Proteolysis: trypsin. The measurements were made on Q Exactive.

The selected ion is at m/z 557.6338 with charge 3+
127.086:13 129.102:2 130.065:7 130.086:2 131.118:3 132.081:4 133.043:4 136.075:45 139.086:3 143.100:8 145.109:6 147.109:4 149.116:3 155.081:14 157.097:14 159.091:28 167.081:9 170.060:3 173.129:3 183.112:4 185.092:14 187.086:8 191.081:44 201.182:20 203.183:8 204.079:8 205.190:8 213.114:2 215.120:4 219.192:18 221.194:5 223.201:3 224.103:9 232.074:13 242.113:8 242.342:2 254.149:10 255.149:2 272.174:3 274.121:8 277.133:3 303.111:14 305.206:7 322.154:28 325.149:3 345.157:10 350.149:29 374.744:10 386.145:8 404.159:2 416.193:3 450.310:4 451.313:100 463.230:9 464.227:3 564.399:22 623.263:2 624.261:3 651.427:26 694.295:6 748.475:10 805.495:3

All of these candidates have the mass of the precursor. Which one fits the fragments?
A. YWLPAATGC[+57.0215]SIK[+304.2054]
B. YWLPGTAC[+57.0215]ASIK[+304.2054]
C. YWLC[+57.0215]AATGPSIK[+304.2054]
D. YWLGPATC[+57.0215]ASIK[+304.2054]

C fits best. Counting the matched b and y ions gives 5 for A, 5 for B, 10 for C and 5 for D.

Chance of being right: 99%
Peak assignments:
* 127.09 = int(GP-CO)
* 133.04 = immonium C(cam)
* 136.08 = immonium Y
* 155.08 = int(GP)
* 157.10 = int(PS-CO)
* 159.09 = immonium W
* 167.08 = int(PS-H2O)
* 185.09 = int(PS)
* 204.08 = int(C[+57.0215]A-CO)
* 224.10 = int(GPS-H2O)
* 232.07 = int(C[+57.0215]A)
* 242.11 = int(GPS)
* 274.12 = int(LC[+57.0215])
* 303.11 = int(C[+57.0215]AA)
* 322.15 = a2
* 345.16 = int(LC[+57.0215]A)
* 350.15 = b2
* 374.74 = y4^2+
* 404.16 = int(C[+57.0215]AAT)
* 416.19 = int(LC[+57.0215]AA)
* 451.31 = y1
* 463.23 = b3
* 564.40 = y2
* 623.26 = b4
* 651.43 = y3
* 694.30 = b5
* 748.48 = y4
* 805.50 = y5